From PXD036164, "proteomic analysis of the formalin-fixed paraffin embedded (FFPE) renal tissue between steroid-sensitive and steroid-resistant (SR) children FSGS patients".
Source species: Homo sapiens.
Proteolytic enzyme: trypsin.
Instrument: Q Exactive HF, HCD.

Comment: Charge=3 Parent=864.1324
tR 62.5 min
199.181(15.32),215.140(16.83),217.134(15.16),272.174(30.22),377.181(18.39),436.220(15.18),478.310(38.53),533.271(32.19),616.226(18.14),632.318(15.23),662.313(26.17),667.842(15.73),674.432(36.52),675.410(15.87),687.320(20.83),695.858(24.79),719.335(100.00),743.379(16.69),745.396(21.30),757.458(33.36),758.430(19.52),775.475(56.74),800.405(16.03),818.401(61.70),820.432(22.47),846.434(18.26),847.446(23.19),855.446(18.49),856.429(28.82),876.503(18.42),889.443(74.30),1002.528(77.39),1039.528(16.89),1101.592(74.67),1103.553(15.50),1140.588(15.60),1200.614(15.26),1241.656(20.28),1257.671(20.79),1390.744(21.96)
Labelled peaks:
377.181: y3 +SDR
533.271: y5 +GV
662.313: y6 +E
719.335: y7 +G
818.401: y8 +V
889.443: y9 +A
1002.528: y10 +I
1101.592: y11 +V
478.310: b4
674.432: b6 +PV
775.475: b7 +T
436.220: y9-H2O++
757.458: b7-H2O
Best hit: (cam)-LPPLPVTP(ox)GMEGAGVVIAVGEGVSDR (0.35) / (cam)-LPPLPVTPGM(ox)EGAGVVIAVGEGVSDR (0.05)
Too few site-determining ions to place the modification firmly.
Measured neutral mass: 2589.375 Da